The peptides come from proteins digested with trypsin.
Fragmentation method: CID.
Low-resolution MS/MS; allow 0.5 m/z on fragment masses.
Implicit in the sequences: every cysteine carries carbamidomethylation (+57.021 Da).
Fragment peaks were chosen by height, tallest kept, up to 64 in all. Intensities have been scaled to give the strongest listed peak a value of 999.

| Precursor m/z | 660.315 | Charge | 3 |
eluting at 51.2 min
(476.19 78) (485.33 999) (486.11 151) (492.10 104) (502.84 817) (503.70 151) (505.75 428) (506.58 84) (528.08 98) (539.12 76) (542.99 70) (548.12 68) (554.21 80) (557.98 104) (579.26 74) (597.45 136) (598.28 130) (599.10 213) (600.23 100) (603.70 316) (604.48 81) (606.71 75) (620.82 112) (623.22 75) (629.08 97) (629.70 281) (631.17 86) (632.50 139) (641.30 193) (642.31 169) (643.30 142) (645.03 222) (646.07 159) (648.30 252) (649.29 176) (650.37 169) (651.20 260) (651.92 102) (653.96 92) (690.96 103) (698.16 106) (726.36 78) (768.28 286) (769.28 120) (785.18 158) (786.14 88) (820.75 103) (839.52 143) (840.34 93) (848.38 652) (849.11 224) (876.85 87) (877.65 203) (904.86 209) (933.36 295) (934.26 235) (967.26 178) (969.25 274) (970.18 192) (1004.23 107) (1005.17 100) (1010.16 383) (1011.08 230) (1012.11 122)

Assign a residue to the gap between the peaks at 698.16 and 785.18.
Measured gap 87.02 versus residue mass 87.03: a match to serine (S).

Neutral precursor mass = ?
M = (m/z − 1.00728) × 3 = 1977.923 Da.

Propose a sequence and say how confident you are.
LGICGEHGGEPSSVAFFSK
Confidence: 99%
Other possibilities: none in contention

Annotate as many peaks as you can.
y9-H2O^2 = 476.19, y9^2 = 485.33, b10^2 = 505.75, y4 = 528.08, b11^2 = 554.21, y5 = 599.10, y5+i = 600.23, y17^3 = 603.70, y12^2 = 606.71, b13^2 = 641.30, b14^2 = 690.96, y6 = 698.16, b15^2 = 726.36, y15^2 or y7-NH3 = 768.28, y7 = 785.18, y7+i = 786.14, y16^2 = 848.38, y17^2 = 904.86, y18^2 = 933.36, y9 = 969.25, y9+i = 970.18, b10 = 1010.16, b10+i = 1011.08